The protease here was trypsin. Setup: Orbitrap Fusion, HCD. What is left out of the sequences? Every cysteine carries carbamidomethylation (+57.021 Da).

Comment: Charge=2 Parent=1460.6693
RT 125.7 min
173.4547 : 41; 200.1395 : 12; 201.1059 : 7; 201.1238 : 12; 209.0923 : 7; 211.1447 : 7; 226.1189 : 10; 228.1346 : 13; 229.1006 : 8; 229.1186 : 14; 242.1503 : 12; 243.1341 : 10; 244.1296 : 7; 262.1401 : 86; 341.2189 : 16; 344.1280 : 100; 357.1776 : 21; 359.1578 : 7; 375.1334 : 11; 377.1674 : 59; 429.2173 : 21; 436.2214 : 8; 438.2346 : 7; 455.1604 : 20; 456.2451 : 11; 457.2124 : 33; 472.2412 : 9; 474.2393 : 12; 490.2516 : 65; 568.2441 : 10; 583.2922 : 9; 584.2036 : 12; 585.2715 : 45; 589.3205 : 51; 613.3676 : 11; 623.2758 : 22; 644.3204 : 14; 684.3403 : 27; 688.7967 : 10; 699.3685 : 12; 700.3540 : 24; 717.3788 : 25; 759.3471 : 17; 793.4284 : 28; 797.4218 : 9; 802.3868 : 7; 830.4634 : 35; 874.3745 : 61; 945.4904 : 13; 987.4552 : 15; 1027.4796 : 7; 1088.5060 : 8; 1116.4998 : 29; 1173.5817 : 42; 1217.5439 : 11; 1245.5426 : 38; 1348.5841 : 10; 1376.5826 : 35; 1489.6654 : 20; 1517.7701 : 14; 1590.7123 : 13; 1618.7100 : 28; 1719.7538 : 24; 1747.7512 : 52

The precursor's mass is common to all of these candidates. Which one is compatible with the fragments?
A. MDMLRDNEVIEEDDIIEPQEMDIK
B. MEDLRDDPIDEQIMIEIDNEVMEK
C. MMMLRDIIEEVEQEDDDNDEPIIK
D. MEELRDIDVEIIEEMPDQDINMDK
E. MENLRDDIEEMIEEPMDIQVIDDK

Option E, MENLRDDIEEMIEEPMDIQVIDDK.

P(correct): 99%
Explained peaks:
ion	m/z
y(2)	262.1401
y(3)	377.1674
y(4)	490.2516
y(5)	589.3205
y(6)	717.3788
y(7)	830.4634
y(8)	945.4904
y(10)	1173.5817
b(3)	375.1334
b(5)	644.3204
b(6)	759.3471
b(7)	874.3745
b(8)	987.4552
b(9)	1116.4998
b(10)	1245.5426
b(11)	1376.5826
b(12)	1489.6654
b(13)	1618.7100
b(14)	1747.7512
y(2)-H2O	244.1296
y(3)-H2O	359.1578
y(4)-H2O	472.2412
y(6)-H2O	699.3685
y(6)-NH3	700.3540
a(9)	1088.5060
a(10)	1217.5439
a(11)	1348.5841
a(13)	1590.7123
a(14)	1719.7538
internal-NL-CO	200.1395
internal-PM-CO	201.1059
internal-DI-CO	201.1238
internal-NL	228.1346
internal-PM	229.1006
internal-DI	229.1186
internal-IQ	242.1503
internal-IE	243.1341
internal-IQV	341.2189
internal-PMD	344.1280
internal-ENL	357.1776
internal-DIQV	456.2451
internal-PMDI	457.2124
internal-PMDIQ	585.2715
internal-PMDIQV	684.3403